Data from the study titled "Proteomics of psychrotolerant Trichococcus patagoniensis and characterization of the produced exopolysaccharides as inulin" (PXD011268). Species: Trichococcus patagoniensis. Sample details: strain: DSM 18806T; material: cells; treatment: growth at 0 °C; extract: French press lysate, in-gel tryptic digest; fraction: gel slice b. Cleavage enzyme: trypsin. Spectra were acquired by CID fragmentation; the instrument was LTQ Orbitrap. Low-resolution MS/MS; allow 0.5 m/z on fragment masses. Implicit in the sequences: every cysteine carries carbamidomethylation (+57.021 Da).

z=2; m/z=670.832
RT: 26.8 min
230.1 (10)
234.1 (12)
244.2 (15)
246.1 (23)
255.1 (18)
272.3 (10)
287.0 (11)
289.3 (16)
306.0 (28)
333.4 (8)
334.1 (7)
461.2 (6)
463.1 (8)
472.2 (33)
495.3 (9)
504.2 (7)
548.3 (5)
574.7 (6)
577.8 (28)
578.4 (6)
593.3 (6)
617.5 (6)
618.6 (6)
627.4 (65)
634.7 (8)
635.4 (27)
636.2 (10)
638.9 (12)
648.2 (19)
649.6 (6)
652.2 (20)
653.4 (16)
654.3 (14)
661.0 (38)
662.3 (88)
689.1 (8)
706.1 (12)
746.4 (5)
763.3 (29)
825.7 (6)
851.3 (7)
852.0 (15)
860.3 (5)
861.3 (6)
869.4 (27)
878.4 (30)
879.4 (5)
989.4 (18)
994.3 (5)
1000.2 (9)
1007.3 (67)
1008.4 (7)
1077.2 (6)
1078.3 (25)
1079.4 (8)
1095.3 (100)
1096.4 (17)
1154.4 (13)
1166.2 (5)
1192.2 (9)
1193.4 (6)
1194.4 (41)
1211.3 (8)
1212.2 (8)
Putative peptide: WFEDKYPEVK
Match probability: 99%
Competing matches: none
Modifications: none | Elemental formula: C65H89N13O18 | Protein: Peptide chain release factor 3 (prfC, A0A2T5IQZ9) | Observed mass: 1339.649 Da | Residues whose order the peaks leave open: P7-E8
Explained peaks: 1095.3 b8, 1007.3 y8, 1194.4 b9, 472.2 y4, 878.4 y7, 763.3 y6, 577.8 y9^2, 306.0 a2, 869.4 b6, 635.4 y5, 1078.3 b8-NH3, 246.1 y2, 989.4 y8-H2O, 1096.4 b8 M+1, 1154.4 y9, 706.1 b5, 636.2 y5 M+1, 495.3 y8-H2O^2, 689.1 b5-NH3, 1079.4 b8-NH3 M+1, 463.1 b3, 504.2 y8^2, 1008.4 y8 M+1, 334.1 b2, 851.3 b6-H2O, 1077.2 b8-H2O, 861.3 y7-NH3, 746.4 y6-NH3, 879.4 y7 M+1, 860.3 y7-H2O